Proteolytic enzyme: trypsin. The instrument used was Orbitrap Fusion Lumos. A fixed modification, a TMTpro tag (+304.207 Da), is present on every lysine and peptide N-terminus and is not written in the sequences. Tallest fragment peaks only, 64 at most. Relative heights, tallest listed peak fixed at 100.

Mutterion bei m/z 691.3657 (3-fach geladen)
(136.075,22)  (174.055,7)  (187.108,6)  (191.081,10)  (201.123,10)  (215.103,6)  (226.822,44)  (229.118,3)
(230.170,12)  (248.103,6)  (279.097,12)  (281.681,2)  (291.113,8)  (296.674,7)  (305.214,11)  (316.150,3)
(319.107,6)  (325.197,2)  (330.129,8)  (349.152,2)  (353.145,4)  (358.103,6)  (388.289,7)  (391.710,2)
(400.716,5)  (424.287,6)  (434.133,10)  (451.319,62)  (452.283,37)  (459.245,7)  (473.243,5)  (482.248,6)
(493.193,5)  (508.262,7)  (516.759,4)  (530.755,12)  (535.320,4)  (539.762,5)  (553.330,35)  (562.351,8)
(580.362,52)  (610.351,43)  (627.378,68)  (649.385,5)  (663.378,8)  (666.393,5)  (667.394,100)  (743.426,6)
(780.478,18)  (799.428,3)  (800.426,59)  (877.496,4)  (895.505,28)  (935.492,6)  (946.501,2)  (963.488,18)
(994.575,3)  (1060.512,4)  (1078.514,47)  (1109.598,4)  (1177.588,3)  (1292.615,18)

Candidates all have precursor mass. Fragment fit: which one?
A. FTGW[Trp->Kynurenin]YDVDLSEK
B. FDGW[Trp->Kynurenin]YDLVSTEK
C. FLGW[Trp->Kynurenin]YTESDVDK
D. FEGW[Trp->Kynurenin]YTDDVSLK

A, FTGW[Trp->Kynurenin]YDVDLSEK. Matched b and y ion counts: 15 for A, 3 for B, 2 for C and 2 for D.

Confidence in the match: very likely, 90%
Matched peaks:
y1 +K: 451.319
y2 +E: 580.362
y3 +S: 667.394
y4 +L: 780.478
y5 +D: 895.505
y6 +V: 994.575
y7 +D: 1109.598
b1 +F: 452.283
b2 +T: 553.330
b3 +G: 610.351
b4 +W[Trp->Kynurenin]: 800.426
b5 +Y: 963.488
b6 +D: 1078.514
b7 +V: 1177.588
b8 +D: 1292.615
y2-18: 562.351
y2-18^2: 281.681
y3-18: 649.385
y3-18^2: 325.197
y5-18: 877.496
b2-18: 535.320
b6-18: 1060.512
a1: 424.287
a5: 935.492
DV-28 internal: 187.108
LS internal: 201.123
DV internal: 215.103
DL internal: 229.118
GW[Trp->Kynurenin] internal: 248.103
YD internal: 279.097
DLS internal: 316.150
DVD internal: 330.129
TGW[Trp->Kynurenin] internal: 349.152
YDVD internal: 493.193
imm(Y): 136.075
whole tag: 305.214